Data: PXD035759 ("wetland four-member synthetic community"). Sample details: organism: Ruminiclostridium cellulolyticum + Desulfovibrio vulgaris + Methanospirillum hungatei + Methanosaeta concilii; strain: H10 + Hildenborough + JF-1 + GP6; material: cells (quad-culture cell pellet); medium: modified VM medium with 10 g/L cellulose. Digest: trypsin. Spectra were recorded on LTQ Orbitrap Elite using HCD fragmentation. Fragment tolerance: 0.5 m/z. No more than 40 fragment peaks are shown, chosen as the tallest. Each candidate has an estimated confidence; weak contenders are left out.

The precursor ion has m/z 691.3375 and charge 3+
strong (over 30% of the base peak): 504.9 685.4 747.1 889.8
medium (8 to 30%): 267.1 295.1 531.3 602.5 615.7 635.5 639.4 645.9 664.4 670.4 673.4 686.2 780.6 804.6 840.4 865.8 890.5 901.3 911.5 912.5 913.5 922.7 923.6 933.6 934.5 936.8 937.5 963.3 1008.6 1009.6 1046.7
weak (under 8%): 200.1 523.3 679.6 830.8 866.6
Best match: M(ox)FGLDPSTFKQSDTPKEK
Match confidence: high, 90%
Precursor mass error: -1.2 ppm
Bonds covered: 4 of 17
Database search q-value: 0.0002
Protein match: Uncharacterized protein (Ccel_0835, B8I8H9)
Residues: 52-69
Organism: Ruminiclostridium cellulolyticum
Assignments:
* 602.5 = y5
* 747.1 = y13++
* 889.8 = y16++ +GLD
* 963.3 = y17++ +F
* 295.1 = b2 +M(ox)F
* 267.1 = a2
* 804.6 = y7 or y14++
* 685.4 = prec-H2O+++